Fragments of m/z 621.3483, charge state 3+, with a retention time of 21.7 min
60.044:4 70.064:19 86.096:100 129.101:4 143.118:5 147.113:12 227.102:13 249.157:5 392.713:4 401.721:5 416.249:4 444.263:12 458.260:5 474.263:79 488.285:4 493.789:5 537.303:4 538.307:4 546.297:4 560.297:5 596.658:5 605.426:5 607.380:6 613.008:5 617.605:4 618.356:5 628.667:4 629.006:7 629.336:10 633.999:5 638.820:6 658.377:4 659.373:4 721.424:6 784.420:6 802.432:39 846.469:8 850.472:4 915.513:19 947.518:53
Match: SSKLEISGLPENAYLLK (prob. 99%)
Mods: none; Chemical formula: C84H140N20O27; Calculated mass: 1861.0197 Da; Precursor mass error: +1.8 ppm; Matched intensity: 78%; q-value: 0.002; Cleavage: one end was not made by the enzyme; Residues whose order the peaks leave open: S1-L4, S7-G8, A13-L16
Peak assignments: 147.113: y1, 607.380: y5, 721.424: y6, 850.472: y7, 947.518: y8, 474.263: y8 2+, 659.373: y12 2+, 416.249: b4, 658.377: b6, 802.432: b8, 401.721: b8 2+, 915.513: b9, 458.260: b9 2+, 129.101: y1-H2O, 784.420: b8-H2O, 392.713: b8-H2O 2+, 60.044: a1, 227.102: internal PE, 70.064: immonium P, 86.096: immonium L/I

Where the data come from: Proteins were subjected to digestion with trypsin. MS2 fragmentation method: CID.